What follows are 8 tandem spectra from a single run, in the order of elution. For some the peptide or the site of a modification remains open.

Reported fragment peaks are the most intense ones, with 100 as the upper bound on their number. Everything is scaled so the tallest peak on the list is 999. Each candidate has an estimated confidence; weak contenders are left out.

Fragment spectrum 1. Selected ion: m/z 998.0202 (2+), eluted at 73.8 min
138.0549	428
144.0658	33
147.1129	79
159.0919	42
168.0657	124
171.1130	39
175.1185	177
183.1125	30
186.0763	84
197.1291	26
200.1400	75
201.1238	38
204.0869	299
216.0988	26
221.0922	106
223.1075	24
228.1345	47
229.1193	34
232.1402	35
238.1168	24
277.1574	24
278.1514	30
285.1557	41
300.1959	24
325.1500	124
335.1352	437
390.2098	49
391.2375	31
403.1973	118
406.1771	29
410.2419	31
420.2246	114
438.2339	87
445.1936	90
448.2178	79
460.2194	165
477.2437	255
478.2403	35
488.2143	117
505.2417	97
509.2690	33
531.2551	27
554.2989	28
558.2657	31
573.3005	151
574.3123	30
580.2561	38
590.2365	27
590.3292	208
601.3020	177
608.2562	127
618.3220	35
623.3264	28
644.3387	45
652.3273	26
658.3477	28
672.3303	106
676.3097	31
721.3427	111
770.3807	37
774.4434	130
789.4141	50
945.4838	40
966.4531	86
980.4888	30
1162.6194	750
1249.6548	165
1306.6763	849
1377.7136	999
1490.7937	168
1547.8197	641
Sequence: none found

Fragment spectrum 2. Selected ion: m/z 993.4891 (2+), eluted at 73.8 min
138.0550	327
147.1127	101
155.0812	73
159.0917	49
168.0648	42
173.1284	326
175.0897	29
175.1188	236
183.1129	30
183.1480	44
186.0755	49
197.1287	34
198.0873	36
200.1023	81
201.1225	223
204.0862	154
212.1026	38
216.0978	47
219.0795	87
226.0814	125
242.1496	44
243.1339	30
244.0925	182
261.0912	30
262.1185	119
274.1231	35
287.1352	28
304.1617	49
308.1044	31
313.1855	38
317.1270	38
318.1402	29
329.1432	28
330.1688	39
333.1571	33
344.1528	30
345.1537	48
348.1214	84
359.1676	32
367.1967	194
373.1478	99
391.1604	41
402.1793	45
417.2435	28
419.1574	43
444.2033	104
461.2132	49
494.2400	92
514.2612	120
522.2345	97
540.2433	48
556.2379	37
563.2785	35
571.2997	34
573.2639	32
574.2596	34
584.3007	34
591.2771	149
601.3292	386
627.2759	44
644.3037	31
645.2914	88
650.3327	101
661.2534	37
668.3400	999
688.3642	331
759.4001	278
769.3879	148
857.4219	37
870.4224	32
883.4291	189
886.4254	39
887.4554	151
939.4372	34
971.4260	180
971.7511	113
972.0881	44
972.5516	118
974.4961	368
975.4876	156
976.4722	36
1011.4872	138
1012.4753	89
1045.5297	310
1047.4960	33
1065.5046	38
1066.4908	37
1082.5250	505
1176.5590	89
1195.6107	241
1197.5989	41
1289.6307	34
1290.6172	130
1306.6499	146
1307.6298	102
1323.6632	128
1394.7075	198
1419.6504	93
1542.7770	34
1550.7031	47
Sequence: TVENFAQLAQNTPGFGYK isolated at M+1
P(correct): 0.99
Could also be: none
Elemental formula: C90H133N23O28
Taxon: Dreissena polymorpha
Order not fixed by the main ion series: T1-V2, P13-G14, G16-Y17
Fragment matches: y(1) 147.1127; internal PG 155.0812; a(2) 173.1284; b(2)-H2O 183.1129; internal NT-H2O 198.0873; internal AQ 200.1023; b(2) 201.1225; internal NT 216.0978; internal EN-H2O 226.0814; internal QL 242.1496; internal EN 244.0925; internal NF 262.1185; internal AQL 313.1855; b(3) 330.1688; internal NFA 333.1571; y(3) 367.1967; internal ENF-H2O 373.1478; internal ENF 391.1604; b(4) 444.2033; internal NFAQ 461.2132; y(4) 514.2612; internal PGFGY 522.2345; a(5) 563.2785; b(5)-H2O 573.2639; b(5) 591.2771; b(6)-H2O 644.3037; b(6)-NH3 645.2914; y(6) 668.3400; y(7) 769.3879; y(8) 883.4291; b(8)-NH3 886.4254; b(9) 974.4961; y(9) 1011.4872; y(10)-NH3 1065.5046; y(10) 1082.5250; y(11) 1195.6107; y(12)-NH3 1306.6499; y(12) 1323.6632; y(13) 1394.7075

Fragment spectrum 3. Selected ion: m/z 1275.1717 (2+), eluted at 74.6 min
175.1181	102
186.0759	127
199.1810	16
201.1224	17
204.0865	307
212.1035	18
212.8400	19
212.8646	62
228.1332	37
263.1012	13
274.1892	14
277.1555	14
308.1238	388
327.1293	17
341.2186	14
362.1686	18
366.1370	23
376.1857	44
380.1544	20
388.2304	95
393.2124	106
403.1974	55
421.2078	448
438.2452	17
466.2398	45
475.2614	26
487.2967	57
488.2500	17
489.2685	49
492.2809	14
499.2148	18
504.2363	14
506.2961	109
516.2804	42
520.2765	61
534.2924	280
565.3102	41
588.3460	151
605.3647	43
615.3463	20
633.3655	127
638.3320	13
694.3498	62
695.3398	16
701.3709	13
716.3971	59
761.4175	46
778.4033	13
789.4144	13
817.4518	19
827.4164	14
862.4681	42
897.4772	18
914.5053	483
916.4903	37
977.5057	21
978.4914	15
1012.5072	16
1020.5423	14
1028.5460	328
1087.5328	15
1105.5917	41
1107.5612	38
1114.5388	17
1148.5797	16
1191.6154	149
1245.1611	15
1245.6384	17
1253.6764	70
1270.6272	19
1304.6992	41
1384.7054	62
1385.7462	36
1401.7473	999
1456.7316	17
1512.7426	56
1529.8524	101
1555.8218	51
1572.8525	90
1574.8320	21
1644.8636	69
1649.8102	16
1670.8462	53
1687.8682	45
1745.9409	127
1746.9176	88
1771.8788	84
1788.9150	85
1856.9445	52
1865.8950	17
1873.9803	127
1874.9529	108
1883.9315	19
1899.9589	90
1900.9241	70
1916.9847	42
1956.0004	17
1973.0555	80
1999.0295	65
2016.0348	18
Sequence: SGYLIVQTDK(+43.01)PLYNPTQTVNVR
P(correct): 0.90
Could also be: none
Elemental formula: C113H181N31O36
Precursor error: +0.1 ppm
Taxon: Dreissena polymorpha
Order not fixed by the main ion series: S1-Y3
Fragment matches: y(1) 175.1181; internal TV 201.1224; internal NP 212.1035; internal VQ 228.1332; y(2) 274.1892; internal YL 277.1555; b(3) 308.1238; internal IVQ 341.2186; y(3) 388.2304; a(4) 393.2124; b(4)-H2O 403.1974; b(4) 421.2078; y(4) 487.2967; internal PLYN 488.2500; a(5) 506.2961; b(5)-H2O 516.2804; b(5) 534.2924; y(5) 588.3460; a(6) 605.3647; b(6)-H2O 615.3463; b(6) 633.3655; y(12)++ 701.3709; y(6) 716.3971; b(7) 761.4175; y(13)-NH3++ 778.4033; y(7) 817.4518; b(8) 862.4681; y(8)-NH3 897.4772; y(8) 914.5053; b(9) 977.5057; y(9) 1028.5460; b(10) 1148.5797; y(10) 1191.6154; b(11) 1245.6384; y(11) 1304.6992; y(12)-NH3 1384.7054; y(12) 1401.7473; y(13)-NH3 1555.8218; y(13) 1572.8525; y(14)-NH3 1670.8462; y(14) 1687.8682; y(15)-NH3 1771.8788; y(15) 1788.9150; y(16)-NH3 1899.9589; y(16) 1916.9847; y(17)-NH3 1999.0295; y(17) 2016.0348

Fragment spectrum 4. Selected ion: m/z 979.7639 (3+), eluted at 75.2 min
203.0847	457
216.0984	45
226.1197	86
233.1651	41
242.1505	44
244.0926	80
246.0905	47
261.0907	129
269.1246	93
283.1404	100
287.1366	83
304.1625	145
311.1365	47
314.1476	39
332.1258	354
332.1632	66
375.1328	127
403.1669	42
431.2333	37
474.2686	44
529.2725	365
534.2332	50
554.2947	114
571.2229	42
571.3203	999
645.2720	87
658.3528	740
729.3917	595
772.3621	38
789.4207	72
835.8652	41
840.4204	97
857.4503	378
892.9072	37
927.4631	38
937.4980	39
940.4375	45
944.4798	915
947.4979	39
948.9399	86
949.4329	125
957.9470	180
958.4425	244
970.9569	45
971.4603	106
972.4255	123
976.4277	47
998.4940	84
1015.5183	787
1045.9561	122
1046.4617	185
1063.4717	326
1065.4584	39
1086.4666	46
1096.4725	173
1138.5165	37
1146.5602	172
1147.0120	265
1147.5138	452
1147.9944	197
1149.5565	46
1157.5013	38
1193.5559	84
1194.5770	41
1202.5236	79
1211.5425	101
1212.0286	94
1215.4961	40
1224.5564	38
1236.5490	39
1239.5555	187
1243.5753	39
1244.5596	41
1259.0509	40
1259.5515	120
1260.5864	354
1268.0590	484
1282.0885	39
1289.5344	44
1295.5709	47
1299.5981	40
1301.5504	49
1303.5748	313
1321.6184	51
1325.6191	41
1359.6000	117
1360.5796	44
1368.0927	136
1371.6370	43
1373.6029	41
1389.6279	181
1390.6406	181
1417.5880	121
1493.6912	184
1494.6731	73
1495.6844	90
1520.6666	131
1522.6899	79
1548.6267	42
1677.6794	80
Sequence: none found

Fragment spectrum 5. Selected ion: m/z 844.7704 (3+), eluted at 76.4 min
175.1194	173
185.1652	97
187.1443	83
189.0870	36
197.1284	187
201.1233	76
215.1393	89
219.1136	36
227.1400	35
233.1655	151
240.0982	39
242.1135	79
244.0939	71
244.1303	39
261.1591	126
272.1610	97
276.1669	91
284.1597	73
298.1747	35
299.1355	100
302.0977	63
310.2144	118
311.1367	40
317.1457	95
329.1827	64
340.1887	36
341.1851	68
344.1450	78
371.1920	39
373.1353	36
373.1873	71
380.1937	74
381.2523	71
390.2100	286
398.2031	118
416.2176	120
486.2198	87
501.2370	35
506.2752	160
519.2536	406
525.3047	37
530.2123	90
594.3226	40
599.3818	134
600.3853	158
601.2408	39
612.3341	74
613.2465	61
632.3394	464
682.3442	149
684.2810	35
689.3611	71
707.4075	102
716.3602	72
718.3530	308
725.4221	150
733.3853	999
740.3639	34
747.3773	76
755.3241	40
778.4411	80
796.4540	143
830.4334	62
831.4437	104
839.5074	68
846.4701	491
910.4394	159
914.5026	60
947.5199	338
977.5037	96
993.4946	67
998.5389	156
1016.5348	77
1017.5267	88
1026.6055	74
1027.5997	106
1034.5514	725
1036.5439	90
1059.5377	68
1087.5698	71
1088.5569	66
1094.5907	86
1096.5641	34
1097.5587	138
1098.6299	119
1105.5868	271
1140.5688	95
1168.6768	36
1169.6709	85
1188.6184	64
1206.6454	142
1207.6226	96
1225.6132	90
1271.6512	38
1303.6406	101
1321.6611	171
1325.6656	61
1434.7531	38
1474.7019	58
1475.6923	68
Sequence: not identified

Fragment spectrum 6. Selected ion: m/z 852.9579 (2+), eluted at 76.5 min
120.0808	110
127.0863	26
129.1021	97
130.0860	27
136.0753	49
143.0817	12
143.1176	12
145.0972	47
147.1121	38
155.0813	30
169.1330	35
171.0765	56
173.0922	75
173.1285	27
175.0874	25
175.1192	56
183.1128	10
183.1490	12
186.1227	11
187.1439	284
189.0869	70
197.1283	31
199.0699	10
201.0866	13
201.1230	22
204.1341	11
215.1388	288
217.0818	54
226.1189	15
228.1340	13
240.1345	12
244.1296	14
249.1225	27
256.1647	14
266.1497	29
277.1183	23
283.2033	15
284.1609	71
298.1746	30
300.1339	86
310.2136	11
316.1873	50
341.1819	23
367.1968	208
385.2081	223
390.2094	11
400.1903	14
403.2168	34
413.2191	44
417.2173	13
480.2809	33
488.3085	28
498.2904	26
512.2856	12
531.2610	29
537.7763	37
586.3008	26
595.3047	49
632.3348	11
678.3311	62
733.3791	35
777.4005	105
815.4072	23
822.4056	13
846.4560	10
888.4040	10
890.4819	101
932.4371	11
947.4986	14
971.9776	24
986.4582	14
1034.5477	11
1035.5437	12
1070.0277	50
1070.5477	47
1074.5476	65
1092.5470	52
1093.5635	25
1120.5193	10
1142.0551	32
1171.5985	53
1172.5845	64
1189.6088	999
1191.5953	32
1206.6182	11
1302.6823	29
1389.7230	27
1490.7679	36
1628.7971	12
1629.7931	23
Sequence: TITSIPW(+15.99)IVFNNQR
P(correct): 0.75
Could also be: none of these (confidence 0.25)
Fragment matches: immonium F 120.0808; internal TS-H2O 171.0765; internal SI-CO 173.1285; y(1) 175.1192; internal SI-H2O 183.1128; a(2) 187.1439; internal TS 189.0869; b(2)-H2O 197.1283; internal SI 201.1230; b(2) 215.1388; b(3)-H2O 298.1746; internal PW(+15.99) 300.1339; b(3) 316.1873; b(4)-H2O 385.2081; y(3)-NH3 400.1903; b(4) 403.2168; internal IPW(+15.99) 413.2191; y(3) 417.2173; b(5)-H2O 498.2904; internal PW(+15.99)IV 512.2856; y(4) 531.2610; y(9)++ 595.3047; y(5) 678.3311; y(6) 777.4005; y(7) 890.4819; y(8) 1092.5470; y(9)-NH3 1172.5845; y(9) 1189.6088; y(10) 1302.6823; y(11) 1389.7230; y(12) 1490.7679

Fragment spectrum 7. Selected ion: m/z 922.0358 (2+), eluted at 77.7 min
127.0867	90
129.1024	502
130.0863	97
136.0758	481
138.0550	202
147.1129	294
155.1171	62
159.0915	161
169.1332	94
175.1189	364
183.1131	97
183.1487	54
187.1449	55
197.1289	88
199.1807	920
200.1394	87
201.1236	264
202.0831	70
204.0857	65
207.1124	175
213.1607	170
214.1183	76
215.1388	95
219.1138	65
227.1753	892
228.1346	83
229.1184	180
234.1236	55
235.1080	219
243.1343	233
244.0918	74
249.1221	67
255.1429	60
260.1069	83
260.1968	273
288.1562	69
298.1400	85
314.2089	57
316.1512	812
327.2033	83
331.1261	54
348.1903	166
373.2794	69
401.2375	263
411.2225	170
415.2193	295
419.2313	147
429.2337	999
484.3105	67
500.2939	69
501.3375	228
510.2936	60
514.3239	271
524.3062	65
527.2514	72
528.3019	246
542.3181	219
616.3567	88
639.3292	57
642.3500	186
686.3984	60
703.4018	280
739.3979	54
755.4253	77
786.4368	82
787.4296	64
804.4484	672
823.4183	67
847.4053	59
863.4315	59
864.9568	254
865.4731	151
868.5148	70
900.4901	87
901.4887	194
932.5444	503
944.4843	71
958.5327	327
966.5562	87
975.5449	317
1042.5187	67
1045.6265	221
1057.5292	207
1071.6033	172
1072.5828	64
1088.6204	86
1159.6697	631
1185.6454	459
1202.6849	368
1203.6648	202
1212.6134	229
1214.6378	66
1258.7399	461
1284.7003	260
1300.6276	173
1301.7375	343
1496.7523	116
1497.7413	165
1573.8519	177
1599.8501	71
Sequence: ILSDIVNLK(+43.01)TSDQILK
P(correct): 0.90
Could also be: none
Elemental formula: C81H143N21O27
Precursor error: +5.9 ppm
Taxon: Dreissena polymorpha
Order not fixed by the main ion series: none
Fragment matches: y(1)-H2O 129.1024; y(1)-NH3 130.0863; y(1) 147.1129; internal LS-H2O 183.1131; a(2) 199.1807; internal NL-CO 200.1394; internal LS 201.1236; internal IV 213.1607; internal VN 214.1183; b(2) 227.1753; internal NL 228.1346; internal DI 229.1184; internal DQ 244.0918; y(2) 260.1968; internal LSD-H2O 298.1400; b(3) 314.2089; internal LSD 316.1512; internal IVN 327.2033; internal SDQ 331.1261; y(3) 373.2794; a(4) 401.2375; b(4)-H2O 411.2225; internal SDIV 415.2193; b(4) 429.2337; y(4)-NH3 484.3105; y(4) 501.3375; a(5) 514.3239; b(5)-H2O 524.3062; b(5) 542.3181; y(5) 616.3567; y(6) 703.4018; b(7) 755.4253; y(7)-H2O 786.4368; y(7)-NH3 787.4296; y(7) 804.4484; y(15)++ 865.4731; b(8) 868.5148; y(8)-NH3 958.5327; y(8) 975.5449; y(9)-NH3 1071.6033; y(9) 1088.6204; y(10)-NH3 1185.6454; y(10) 1202.6849; y(11)-NH3 1284.7003; y(11) 1301.7375; y(14)-NH3 1599.8501

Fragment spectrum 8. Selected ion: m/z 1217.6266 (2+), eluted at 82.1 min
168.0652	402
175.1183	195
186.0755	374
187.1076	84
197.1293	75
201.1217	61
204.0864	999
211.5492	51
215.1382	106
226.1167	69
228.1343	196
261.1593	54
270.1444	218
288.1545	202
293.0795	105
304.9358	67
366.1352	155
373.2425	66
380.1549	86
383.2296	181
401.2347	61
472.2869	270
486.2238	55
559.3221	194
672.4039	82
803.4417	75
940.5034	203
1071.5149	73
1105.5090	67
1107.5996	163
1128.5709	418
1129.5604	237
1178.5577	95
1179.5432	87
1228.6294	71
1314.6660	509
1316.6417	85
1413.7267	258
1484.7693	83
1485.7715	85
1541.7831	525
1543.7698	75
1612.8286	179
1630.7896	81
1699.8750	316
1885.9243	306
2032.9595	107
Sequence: SVTLFGESAGAVSVGMHMLSPLSR isolated at M+1
P(correct): 0.99
Could also be: none
Elemental formula: C105H173N29O33S2
Taxon: Dreissena polymorpha
Order not fixed by the main ion series: S1-V2, G6-E7, S13-V14, G15-M16, P21-S23
Fragment matches: y(1) 175.1183; b(2) 187.1076; internal TL-H2O 197.1293; internal VT 201.1217; internal TL 215.1382; internal GAV 228.1343; internal LF 261.1593; b(3)-H2O 270.1444; b(3) 288.1545; a(4) 373.2425; b(4)-H2O 383.2296; b(4) 401.2347; y(4) 472.2869; y(5) 559.3221; y(6) 672.4039; y(7) 803.4417; y(8) 940.5034; y(10) 1128.5709; y(12) 1314.6660; y(13) 1413.7267; y(14) 1484.7693; y(14) isotope 1485.7715; y(15) 1541.7831; y(16) 1612.8286; b(17) 1630.7896; y(17) 1699.8750; y(19) 1885.9243

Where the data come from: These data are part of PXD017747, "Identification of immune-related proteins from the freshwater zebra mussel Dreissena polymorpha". The sample was obtained from Dreissena polymorpha. Protease: trypsin. The spectra were recorded on Q Exactive HF.